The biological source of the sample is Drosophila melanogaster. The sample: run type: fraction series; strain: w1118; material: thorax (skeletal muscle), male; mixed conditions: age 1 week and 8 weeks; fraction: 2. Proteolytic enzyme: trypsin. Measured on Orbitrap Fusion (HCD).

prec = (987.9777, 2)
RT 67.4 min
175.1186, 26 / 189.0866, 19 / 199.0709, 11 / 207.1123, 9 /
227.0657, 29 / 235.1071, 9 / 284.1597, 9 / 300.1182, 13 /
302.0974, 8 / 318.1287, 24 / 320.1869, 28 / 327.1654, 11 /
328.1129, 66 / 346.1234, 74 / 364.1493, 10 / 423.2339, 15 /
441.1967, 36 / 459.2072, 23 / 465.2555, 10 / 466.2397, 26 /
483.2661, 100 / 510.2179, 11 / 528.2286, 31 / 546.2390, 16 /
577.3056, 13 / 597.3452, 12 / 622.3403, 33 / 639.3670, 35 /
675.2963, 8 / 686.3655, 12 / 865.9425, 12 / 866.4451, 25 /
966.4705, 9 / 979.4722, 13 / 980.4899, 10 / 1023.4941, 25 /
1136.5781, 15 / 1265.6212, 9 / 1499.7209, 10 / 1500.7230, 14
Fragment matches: 175.12 is y1; 207.11 is SF-CO internal; 227.07 is b2-H2O; 235.11 is SF internal; 318.13 is a3; 328.11 is b3-H2O; 346.12 is b3; 364.15 is SFE internal; 441.20 is b4-H2O; 459.21 is b4; 465.26 is y4-H2O; 466.24 is y4-NH3; 483.27 is y4; 528.23 is b5-H2O; 546.24 is b5; 577.31 is y11++; 622.34 is y5-NH3; 639.37 is y5; 675.30 is b6-H2O; 865.94 is y16++; 966.47 is y9-NH3; 979.47 is p-NH3++; 1023.49 is y10-NH3; 1136.58 is y11-NH3; 1265.62 is y12-NH3; 1499.72 is y14-NH3; 1500.72 is y14-NH3 13C
Call: (ac)-SDTISFELGSAADRPPNR
Estimated confidence: good
Alternatives: none found
Molecular formula: C83H131N25O31; Calculated mass: 1973.9443 Da; Error: -1.7 ppm; Intensity explained: 79%; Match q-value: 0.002